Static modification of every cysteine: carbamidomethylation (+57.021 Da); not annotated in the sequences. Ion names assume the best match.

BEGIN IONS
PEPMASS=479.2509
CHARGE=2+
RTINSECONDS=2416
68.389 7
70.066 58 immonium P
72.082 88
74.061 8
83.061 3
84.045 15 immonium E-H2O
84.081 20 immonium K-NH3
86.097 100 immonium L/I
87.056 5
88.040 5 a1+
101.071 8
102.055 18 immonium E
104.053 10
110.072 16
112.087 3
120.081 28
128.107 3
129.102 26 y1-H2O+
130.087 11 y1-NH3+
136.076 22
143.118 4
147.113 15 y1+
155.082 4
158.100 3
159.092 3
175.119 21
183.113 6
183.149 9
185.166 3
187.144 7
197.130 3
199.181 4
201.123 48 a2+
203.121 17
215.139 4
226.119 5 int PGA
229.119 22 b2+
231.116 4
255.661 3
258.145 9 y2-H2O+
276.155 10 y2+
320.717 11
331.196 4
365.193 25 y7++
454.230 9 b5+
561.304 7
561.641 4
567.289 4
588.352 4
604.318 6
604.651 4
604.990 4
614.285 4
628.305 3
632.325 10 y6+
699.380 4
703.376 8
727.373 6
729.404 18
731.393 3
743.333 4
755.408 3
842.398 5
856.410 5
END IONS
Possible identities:
1. DLPGALDEK: confident, 99%
Modifications: none; Elemental formula: C41H68N10O16; Theoretical neutral mass: 956.4815 Da; Precursor mass error: +6.0 ppm; Bonds covered: 5 of 8; Source protein: ADP-ribosylation factor-like protein 8A (ARL8A, Q96BM9); Protein positions: 133-141; Precursor neutral mass: 956.487 Da; Residues whose order the peaks leave open: D1-L2, G4-A5, L6-D7

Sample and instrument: Organisms in this study: Homo sapiens and Mus musculus. The sample: strain: hiPSC-derived induced neurons; material: induced neurons; time: 3 weeks; extract: postsynaptic density fraction. Peptides were generated by digestion with trypsin. Which instrument and fragmentation? Q Exactive and HCD.